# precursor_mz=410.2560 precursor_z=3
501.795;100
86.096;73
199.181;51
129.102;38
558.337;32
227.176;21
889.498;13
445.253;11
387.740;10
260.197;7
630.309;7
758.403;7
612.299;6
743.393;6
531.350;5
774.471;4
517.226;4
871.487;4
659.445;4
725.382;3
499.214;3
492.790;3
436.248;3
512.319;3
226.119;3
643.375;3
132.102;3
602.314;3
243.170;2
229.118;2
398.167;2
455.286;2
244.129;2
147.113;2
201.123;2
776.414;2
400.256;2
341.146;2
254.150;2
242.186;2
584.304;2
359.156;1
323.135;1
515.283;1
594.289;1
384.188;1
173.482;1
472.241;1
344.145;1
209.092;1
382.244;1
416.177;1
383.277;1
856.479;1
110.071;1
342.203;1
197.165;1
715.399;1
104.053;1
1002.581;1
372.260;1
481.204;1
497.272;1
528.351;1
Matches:
1. LLIDDKGTIKL [0.99]
Precursor error: +1.9 ppm; Cleavages seen: 9 of 10; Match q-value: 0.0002; Source protein: Cyclin-dependent kinase 1 (CDK1, P06493); Position in protein: 134-144; Protein's organism: Homo sapiens; Measured neutral mass: 1227.746 Da; Order not fixed by the main ion series: G7-T8
Matched peaks: 86.096 (imm L/I), 132.102 (y1+), 199.181 (a2+), 201.123 (int. ID-CO), 227.176 (b2+), 229.118 (int. ID), 242.186 (y2-H2O+), 243.170 (y2-NH3+), 244.129 (int. DK), 260.197 (y2+), 342.203 (int. LID), 344.145 (int. IDD), 359.156 (int. DDK), 387.740 (y7++), 400.256 (int. KGTI), 416.177 (int. DDKG), 436.248 (y8-H2O++), 445.253 (y8++), 455.286 (b4+), 472.241 (int. IDDK), 492.790 (y9-H2O++), 501.795 (y9++), 531.350 (y5+), 558.337 (y10++), 659.445 (y6+), 774.471 (y7+), 856.479 (b8+), 871.487 (y8-H2O+), 889.498 (y8+), 1002.581 (y9+)

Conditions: Sample: Homo sapiens. Sample details: run type: fraction series; strain: SK-N-MC expressing HLA-A*02:01; material: cells; health: Ewing sarcoma; treatment: interferon gamma; dose: 100 IU/mL; time: 24 h; extract: HLA class I peptides (bb7.2 immunoprecipitation); fraction: 5. There was no protease digestion in this experiment. Acquisition details: instrument Orbitrap Fusion, fragmentation HCD.